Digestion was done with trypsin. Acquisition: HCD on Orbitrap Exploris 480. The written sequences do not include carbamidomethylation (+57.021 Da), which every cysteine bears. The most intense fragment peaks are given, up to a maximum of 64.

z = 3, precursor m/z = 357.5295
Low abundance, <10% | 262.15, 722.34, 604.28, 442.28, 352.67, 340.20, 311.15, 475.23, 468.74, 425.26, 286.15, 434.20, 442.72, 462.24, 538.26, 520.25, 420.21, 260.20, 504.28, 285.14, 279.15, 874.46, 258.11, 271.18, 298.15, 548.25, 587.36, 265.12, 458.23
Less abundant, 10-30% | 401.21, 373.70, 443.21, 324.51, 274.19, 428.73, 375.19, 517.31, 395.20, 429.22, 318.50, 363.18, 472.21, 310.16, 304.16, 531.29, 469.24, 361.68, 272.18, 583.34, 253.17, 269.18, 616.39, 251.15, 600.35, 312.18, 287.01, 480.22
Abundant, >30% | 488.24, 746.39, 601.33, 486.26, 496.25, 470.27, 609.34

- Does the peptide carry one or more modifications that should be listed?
  No, none to report.

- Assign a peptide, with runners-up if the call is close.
  VPQHLTYGR (99%)

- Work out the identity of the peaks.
  y8+++ 324.51
int(PQH) 363.18
y6++ 373.70
y3 395.20
y7-H2O++ 428.73
y7-NH3++ 429.22
b4 462.24
y8++ 486.26
y4 496.25
y5 609.34
y6 746.39
y7 874.46